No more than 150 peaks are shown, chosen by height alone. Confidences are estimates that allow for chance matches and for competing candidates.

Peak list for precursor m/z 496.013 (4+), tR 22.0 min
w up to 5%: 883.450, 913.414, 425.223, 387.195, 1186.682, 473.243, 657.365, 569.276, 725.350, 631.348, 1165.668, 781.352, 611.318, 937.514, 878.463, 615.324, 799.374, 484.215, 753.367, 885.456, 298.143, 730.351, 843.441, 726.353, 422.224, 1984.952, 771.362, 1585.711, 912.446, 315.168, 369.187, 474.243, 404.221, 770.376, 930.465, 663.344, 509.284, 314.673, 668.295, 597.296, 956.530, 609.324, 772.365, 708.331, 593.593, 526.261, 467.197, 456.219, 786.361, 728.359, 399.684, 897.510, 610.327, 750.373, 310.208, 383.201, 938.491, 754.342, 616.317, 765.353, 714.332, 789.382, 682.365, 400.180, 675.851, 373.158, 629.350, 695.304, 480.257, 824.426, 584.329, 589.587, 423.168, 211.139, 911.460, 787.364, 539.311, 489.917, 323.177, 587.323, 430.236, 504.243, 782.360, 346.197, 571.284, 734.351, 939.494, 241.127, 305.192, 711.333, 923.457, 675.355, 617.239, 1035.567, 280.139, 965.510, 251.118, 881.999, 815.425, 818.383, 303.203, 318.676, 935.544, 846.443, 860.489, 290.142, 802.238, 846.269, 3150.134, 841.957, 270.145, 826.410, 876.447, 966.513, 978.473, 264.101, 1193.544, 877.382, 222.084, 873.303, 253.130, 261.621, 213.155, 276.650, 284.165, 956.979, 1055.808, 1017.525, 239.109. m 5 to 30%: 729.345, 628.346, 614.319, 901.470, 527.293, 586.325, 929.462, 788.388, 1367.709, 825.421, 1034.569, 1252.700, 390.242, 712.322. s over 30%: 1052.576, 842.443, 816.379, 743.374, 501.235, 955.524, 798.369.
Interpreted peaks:
ion	m/z
internal LP	211.139
internal LV	213.155
internal TH	239.109
b4 2+	251.118
internal PLV	310.208
y5 2+	314.673
b3-H2O	369.187
b3	387.195
y3	390.242
b7-H2O 2+	399.684
b7-NH3 2+	400.180
a4	473.243
a4 isotope	474.243
b4-NH3	484.215
b4	501.235
y4-H2O	509.284
y4	527.293
a5	586.325
a5 isotope	587.323
b5-NH3	597.296
y5-NH3	611.318
b5	614.319
b5 isotope	615.324
b5 2nd isotope	616.317
y5	628.346
y5 isotope	629.350
internal PLVDTH	663.344
y12-H2O 2+	675.355
y12-NH3 2+	675.851
b6-H2O	711.333
b6-NH3	712.322
b6	729.345
b6 isotope	730.351
y6	743.374
a7	788.388
a7 isotope	789.382
b7-H2O	798.369
b7-H2O isotope	799.374
b7	816.379
y7-H2O	824.426
y7-NH3	825.421
y7	842.443
y7 isotope	843.441
a8	901.470
b8-H2O	911.460
b8-NH3	912.446
b8	929.462
b8 isotope	930.465
y8-H2O	937.514
y8-NH3	938.491
y8-NH3 isotope	939.494
y8	955.524
y8 isotope	956.530
y9-H2O	1034.569
y9-H2O isotope	1035.567
y9	1052.576
y10	1165.668
y11	1252.700
y12	1367.709
Top hit: RETNLDSLPLVDTHSKR
How sure: 0.99
Close rivals: none close
Mods: none
Elemental formula: C83H141N27O29
Theoretical neutral mass: 1980.0389 Da
Share of listed intensity explained: 84%
Source protein: Vimentin (VIM, P08670)
Species: Homo sapiens
Measured neutral mass: 1980.023 Da

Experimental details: The specimen is from Homo sapiens. Enzyme: none (no digestion step). Mass spectrometer: Bruker Daltonics timsTOF series.